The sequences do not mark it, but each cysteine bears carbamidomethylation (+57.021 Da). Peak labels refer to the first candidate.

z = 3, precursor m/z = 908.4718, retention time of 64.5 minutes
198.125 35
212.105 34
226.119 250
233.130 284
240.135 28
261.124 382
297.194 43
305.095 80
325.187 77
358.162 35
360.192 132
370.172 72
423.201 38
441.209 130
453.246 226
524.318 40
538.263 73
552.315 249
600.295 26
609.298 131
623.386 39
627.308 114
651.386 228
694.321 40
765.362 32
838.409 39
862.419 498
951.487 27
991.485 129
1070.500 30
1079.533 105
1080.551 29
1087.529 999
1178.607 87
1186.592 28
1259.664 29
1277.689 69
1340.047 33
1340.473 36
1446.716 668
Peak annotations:
694.321: y7
765.362: y8 +A
862.419: y9 +P
1087.529: y11 +PQ
1186.592: y12 +V
1446.716: y14 +PY
370.172: b5
441.209: b6 +A
627.308: b8 +SV
838.409: b11 +PGG
951.487: b12 +L
1079.533: b13 +Q
1178.607: b14 +V
1277.689: b15 +V
1070.500: y11-NH3
423.201: b6-H2O
609.298: b8-H2O
1259.664: b15-H2O
198.125: int. PQ-CO
212.105: int. GGP
226.119: int. PQ
233.130: int. PY-CO
240.135: int. PAA
261.124: int. PY
325.187: int. VPQ
360.192: int. VPY
453.246: int. PGGLQ
552.315: int. PGGLQV
Match: SGGPAASVPGGLQVVPYVPQPAGGSFGNR
Match confidence: highly likely
Competing matches: nothing close
Theoretical neutral mass: 2722.3827 Da | Precursor error: +4.0 ppm | Share of listed intensity explained: 86% | Backbone bonds with an ion: 13 of 28 | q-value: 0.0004 | Protein's organism: Sordaria macrospora | Neutral mass: 2722.394 Da

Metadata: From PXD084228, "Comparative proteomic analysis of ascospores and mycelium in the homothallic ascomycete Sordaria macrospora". Taxonomy: Sordaria macrospora. The study compares the proteomes of wild-type Sordaria macrospora sexual spores (ascospores) and vegetative mycelium to understand spore stress resistance. Three biological replicates per stage were analysed by label-free quantitative LC-MS after gel fractionation of each sample. Sample conditions: genotype: wild type; medium: SWG medium. Digestion was done with trypsin. The fragmentation method was HCD, and the measurements were made on Q Exactive HF.